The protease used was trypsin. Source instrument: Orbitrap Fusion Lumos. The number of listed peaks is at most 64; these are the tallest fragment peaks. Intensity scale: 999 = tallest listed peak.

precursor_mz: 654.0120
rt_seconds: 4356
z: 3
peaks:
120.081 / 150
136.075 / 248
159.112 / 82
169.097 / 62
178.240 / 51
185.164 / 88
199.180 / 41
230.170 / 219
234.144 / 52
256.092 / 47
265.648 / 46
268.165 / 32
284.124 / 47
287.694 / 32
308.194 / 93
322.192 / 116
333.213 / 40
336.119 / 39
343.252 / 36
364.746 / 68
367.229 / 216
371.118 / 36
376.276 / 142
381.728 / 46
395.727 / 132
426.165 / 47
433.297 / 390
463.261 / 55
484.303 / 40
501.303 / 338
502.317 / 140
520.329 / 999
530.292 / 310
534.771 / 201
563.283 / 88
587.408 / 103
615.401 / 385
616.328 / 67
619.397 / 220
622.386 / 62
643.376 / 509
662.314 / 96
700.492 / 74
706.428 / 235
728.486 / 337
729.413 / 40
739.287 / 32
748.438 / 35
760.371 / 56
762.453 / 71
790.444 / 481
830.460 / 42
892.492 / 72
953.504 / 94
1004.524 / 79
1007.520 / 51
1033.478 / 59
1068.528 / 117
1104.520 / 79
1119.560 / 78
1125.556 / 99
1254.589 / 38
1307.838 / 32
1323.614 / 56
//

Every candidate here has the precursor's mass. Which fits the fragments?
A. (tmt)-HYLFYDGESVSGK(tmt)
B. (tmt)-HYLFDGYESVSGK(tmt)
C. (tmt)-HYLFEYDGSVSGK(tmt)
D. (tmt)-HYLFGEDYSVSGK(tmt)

Select A ((tmt)-HYLFYDGESVSGK(tmt)). Per candidate, the matched b and y ions number 20 for A, 15 for B, 13 for C and 13 for D.

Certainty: almost certain
Matched peaks: 376.276 (y1), 433.297 (y2), 520.329 (y3), 619.397 (y4), 706.428 (y5), 892.492 (y7), 1007.520 (y8), 367.229 (b1), 530.292 (b2), 265.648 (b2^2+), 643.376 (b3), 322.192 (b3^2+), 790.444 (b4), 395.727 (b4^2+), 953.504 (b5), 1068.528 (b6), 534.771 (b6^2+), 1125.556 (b7), 563.283 (b7^2+), 1254.589 (b8), 502.317 (y3-H2O), 1323.614 (b9-H2O), 662.314 (b9-H2O^2+), 762.453 (a4), 336.119 (int YDG), 426.165 (int FYD), 120.081 (immonium F), 136.075 (immonium Y), 230.170 (whole tag)